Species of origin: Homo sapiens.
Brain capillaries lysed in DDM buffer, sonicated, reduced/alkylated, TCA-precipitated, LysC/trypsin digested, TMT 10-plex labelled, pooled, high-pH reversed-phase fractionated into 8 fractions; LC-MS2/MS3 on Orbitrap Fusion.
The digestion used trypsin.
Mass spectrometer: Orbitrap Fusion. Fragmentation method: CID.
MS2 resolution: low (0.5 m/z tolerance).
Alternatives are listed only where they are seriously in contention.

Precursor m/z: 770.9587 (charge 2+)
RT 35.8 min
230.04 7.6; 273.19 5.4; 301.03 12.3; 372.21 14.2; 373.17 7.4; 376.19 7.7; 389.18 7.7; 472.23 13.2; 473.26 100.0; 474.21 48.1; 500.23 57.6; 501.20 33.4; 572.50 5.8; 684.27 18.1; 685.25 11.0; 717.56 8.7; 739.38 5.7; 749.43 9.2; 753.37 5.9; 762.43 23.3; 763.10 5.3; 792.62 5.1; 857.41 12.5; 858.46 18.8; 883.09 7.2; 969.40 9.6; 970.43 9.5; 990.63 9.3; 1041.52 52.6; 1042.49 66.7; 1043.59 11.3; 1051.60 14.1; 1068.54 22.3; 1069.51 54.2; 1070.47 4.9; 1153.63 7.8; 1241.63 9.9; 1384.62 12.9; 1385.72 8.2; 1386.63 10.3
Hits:
1. [TMT6plex]-AAQPSPSTVPK[TMT6plex] | 0.99
Modified residues: a TMT 6/10/11-plex tag on the N-terminus and a TMT 6/10/11-plex tag on K11 | Formula: C63[13C]8H119N15[15N]2O20 | Monoisotopic mass: 1539.9026 Da | Precursor mass error: +0.1 ppm | Intensity explained: 47% | Bond coverage: 7 of 10 | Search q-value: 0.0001 | Taxon: Homo sapiens | Neutral mass: 1539.903 Da
Annotated peaks:
y2+: 473.26
b3+: 500.23
y8+: 1041.52
b9+: 1068.54
b5+: 684.27
b2+: 372.21
b9-NH3+: 1051.60
a3+: 472.23
y6+: 857.41
b1+: 301.03
b8+: 969.40
y1+: 376.19
a6+: 753.37
y3+: 572.50
a1+: 273.19